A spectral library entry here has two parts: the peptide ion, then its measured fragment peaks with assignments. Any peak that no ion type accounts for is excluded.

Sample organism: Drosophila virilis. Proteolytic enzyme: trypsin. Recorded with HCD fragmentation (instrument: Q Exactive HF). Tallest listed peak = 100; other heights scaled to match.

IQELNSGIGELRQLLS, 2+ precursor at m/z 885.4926
(225.123,33) <b2-NH3>
(228.134,13) <int(LN)>
(242.150,100) <b2>
(258.109,19) <int(QE)>
(371.195,87) <b3>
(616.380,12) <y5>
(729.467,15) <y6>
(915.535,69) <y8>
(1028.619,14) <y9>
(1085.625,51) <y10>
(1172.669,51) <y11>
(1286.711,79) <y12>
(1399.786,18) <y13>
(1511.797,16) <y14-NH3>
(1528.842,67) <y14>
Confidence in the match: 99%

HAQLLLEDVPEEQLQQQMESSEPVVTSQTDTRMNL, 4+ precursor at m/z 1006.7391
(296.197,4) <int(PVV)>
(337.165,6) <b3>
(356.146,13) <int(PEE)>
(397.248,4) <int(PVVT)>
(484.205,25) <int(PEEQ)>
(563.330,16) <b5>
(597.288,13) <int(PEEQL)>
(634.339,32) <y5>
(676.415,21) <b6>
(725.349,8) <int(PEEQLQ)>
(731.374,4) <y13++>
(749.359,14) <y6>
(805.453,12) <b7>
(850.406,26) <y7>
(920.485,43) <b8>
(978.476,13) <y8>
(1001.549,5) <b9-H2O>
(1019.555,100) <b9>
(1065.504,25) <y9>
(1132.522,4) <y20-NH3++>
(1149.528,4) <y10-NH3>
(1166.560,41) <y10>
(1196.550,4) <y21-NH3++>
(1245.665,5) <b11>
(1265.624,22) <y11>
(1374.680,6) <b12>
(1444.728,6) <y13-NH3>
(1461.737,34) <y13>
(1502.740,7) <b13>
Confidence in the match: 99%